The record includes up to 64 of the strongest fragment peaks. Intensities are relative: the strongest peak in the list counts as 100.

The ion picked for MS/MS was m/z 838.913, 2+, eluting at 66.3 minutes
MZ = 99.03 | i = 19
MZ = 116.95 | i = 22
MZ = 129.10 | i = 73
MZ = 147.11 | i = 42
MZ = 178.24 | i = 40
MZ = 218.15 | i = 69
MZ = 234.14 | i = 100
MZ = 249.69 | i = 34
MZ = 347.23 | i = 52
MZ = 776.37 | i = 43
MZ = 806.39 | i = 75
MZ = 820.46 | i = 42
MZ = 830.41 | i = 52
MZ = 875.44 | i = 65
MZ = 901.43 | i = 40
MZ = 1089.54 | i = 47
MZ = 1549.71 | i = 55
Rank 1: KMEAQDVVQDDALSK 0.90
Molecular formula: C69H117N19O27S
Backbone bonds with an ion: 6 of 14
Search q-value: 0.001
Neutral mass: 1675.811 Da
Assigned peaks:
147.11: y1
234.14: y2
347.23: y3
776.37: y7
875.44: y8
1089.54: y10
901.43: b8
129.10: y1-H2O
830.41: parent-NH3++

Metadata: The sample: organism: Saccharomyces cerevisiae. The digestion used trypsin. Fragmentation | HCD.